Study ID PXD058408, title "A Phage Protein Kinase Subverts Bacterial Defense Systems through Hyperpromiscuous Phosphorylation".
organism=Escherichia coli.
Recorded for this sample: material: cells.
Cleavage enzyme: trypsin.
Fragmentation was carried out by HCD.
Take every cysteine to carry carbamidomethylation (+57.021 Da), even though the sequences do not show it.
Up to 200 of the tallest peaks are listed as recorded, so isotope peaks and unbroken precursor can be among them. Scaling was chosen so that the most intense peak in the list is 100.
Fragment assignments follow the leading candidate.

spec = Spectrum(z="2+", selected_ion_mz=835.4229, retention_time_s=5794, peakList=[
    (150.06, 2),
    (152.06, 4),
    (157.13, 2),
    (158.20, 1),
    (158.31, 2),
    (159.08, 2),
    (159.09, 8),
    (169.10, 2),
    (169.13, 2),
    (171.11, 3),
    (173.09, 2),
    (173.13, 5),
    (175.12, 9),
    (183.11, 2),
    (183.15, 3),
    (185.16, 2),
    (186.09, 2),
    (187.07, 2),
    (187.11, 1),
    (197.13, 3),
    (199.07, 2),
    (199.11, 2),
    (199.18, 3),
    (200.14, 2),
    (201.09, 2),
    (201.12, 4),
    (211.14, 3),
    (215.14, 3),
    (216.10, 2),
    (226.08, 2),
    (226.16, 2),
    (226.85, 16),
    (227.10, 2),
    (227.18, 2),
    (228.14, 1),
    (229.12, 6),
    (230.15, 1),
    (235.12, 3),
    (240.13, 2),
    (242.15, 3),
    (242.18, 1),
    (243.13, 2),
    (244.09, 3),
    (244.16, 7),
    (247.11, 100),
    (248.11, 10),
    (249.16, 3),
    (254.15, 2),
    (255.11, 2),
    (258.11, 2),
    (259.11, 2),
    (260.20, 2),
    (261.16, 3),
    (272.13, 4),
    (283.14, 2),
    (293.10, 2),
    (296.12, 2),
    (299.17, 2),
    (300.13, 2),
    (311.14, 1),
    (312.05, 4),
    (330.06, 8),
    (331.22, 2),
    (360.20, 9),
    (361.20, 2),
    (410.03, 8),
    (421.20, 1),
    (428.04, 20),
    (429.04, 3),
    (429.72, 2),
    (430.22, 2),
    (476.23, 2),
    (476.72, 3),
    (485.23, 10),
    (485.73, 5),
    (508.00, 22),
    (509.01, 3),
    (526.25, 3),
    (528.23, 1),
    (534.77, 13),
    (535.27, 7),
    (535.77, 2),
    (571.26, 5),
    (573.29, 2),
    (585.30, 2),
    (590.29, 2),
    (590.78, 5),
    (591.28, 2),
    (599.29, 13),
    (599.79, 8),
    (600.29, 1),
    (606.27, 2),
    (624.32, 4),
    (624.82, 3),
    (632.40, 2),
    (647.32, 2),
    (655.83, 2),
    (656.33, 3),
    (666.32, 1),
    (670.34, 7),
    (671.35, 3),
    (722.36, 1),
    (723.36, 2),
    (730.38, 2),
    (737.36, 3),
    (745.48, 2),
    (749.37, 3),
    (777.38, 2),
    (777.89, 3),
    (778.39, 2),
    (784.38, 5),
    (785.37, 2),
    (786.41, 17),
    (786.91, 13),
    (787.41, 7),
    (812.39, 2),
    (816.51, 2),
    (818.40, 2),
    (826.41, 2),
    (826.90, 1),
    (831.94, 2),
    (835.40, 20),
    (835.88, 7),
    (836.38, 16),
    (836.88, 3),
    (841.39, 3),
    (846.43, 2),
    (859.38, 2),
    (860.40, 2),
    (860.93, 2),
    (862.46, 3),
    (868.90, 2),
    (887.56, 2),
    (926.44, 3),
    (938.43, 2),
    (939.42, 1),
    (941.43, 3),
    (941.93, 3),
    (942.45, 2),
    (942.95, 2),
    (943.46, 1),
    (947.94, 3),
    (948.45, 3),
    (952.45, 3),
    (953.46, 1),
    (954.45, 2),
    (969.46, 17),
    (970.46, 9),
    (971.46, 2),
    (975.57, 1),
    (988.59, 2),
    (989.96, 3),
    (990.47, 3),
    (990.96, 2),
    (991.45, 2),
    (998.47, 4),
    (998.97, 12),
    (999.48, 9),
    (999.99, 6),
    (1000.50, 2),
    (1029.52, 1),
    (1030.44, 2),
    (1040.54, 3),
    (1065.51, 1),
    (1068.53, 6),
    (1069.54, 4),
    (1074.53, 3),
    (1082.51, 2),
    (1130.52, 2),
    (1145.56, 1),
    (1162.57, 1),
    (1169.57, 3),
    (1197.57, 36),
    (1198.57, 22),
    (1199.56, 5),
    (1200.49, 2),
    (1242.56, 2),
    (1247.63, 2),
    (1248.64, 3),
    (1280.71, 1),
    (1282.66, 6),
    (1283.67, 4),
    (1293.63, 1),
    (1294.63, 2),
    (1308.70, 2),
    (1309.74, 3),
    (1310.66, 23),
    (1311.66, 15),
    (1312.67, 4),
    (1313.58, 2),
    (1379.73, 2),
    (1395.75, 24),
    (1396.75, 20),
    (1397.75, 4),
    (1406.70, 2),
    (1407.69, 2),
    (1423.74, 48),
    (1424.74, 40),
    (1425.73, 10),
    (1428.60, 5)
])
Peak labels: {"150.06": "y1", "247.11": "y2", "360.20": "y3", "272.13": "b2", "571.26": "b5", "670.34": "b6", "784.38": "b7", "841.39": "b8", "421.20": "b8^2", "969.46": "b9", "485.23": "b9^2", "1068.53": "b10", "534.77": "b10^2", "1197.57": "b11", "599.29": "b11^2", "1310.66": "b12", "655.83": "b12^2", "1423.74": "b13", "255.11": "b2-NH3", "476.23": "b9-H2O^2", "476.72": "b9-NH3^2", "526.25": "b10-NH3^2", "590.29": "b11-H2O^2", "590.78": "b11-NH3^2", "1293.63": "b12-NH3", "647.32": "b12-NH3^2", "1406.70": "b13-NH3", "1169.57": "a11", "1282.66": "a12", "1395.75": "a13", "171.11": "internal AV", "183.15": "internal LP-CO", "186.09": "internal GQ", "199.18": "internal IL-CO", "200.14": "internal QV-CO", "201.12": "internal VE-CO", "211.14": "internal LP", "215.14": "internal EI-CO", "227.18": "internal IL", "228.14": "internal QV", "229.12": "internal VE", "243.13": "internal EI", "300.13": "internal NGQ", "248.11": "y2 M+1", "361.20": "y3 M+1", "485.73": "b9^2 M+1", "535.27": "b10^2 M+1", "535.77": "b10^2 M+2", "591.28": "b11-NH3^2 M+1", "599.79": "b11^2 M+1", "600.29": "b11^2 M+2", "656.33": "b12^2 M+1", "970.46": "b9 M+1", "971.46": "b9 M+2", "1198.57": "b11 M+1", "1311.66": "b12 M+1", "1312.67": "b12 M+2", "1396.75": "a13 M+1", "1397.75": "a13 M+2", "1407.69": "b13-NH3 M+1", "1424.74": "b13 M+1", "1425.73": "b13 M+2"}
Best match: DRPMAVNGQVEILPM, confident, 99%
Modified residues: none; Chemical formula: C71H120N20O22S2; Theoretical neutral mass: 1668.8327 Da; Cleavages seen: 11 of 14; Source protein: Dihydrolipoyllysine-residue succinyltransferase component of 2-oxoglutarate dehydrogenase complex (sucB, P0AFG7); Location: 353-367; Precursor neutral mass: 1668.831 Da